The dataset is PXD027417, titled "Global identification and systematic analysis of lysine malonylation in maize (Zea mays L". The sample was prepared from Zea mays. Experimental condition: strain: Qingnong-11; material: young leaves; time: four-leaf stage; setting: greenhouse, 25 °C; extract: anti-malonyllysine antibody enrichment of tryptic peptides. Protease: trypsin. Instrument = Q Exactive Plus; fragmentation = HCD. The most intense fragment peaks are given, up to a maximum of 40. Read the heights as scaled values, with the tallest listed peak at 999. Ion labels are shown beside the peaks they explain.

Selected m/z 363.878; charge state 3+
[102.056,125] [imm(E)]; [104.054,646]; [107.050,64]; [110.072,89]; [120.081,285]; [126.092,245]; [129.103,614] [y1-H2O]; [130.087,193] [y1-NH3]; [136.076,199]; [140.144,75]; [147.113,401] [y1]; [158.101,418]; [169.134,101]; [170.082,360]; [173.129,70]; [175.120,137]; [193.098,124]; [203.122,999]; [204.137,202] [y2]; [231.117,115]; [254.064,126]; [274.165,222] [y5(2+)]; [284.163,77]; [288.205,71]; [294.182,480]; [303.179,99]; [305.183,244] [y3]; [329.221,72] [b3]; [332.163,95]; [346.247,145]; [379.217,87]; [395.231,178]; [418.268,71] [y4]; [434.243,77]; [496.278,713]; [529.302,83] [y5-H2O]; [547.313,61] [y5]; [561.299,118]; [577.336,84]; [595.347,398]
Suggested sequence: KSLK[Malonyl]ELTGK
Estimated probability: 0.80
Other candidates: K[Malonyl]SLKELTGK, 0.15
Measured neutral mass: 1088.612 Da